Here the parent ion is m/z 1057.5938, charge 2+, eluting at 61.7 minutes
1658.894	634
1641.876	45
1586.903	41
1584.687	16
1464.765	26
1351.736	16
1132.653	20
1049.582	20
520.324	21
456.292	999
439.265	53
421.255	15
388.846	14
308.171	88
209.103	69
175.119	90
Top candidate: AHVIVIGATNRPNSIDPALR (prob. 90%)
PTMs: none
Formula: C92H156N30O27
Monoisotopic mass: 2113.1756 Da
Error: -1.2 ppm
Backbone bonds with an ion: 7 of 19
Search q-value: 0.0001
Order not shown by the fragments: A1-H2, I6-R11, P12-D16, P17-L19
Peaks accounted for: 456.292 is y4; 1658.894 is b16; 175.119 is y1; 308.171 is b3; 209.103 is b2; 439.265 is y4-NH3; 1641.876 is b16-NH3; 1464.765 is y14-NH3; 520.324 is b5; 1132.653 is b11; 421.255 is b4

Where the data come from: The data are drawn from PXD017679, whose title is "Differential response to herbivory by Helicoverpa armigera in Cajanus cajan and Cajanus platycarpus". Derived from Cajanus cajan. Sample conditions: material: leaf. The digesting enzyme was trypsin. The peptides were measured on Q Exactive HF.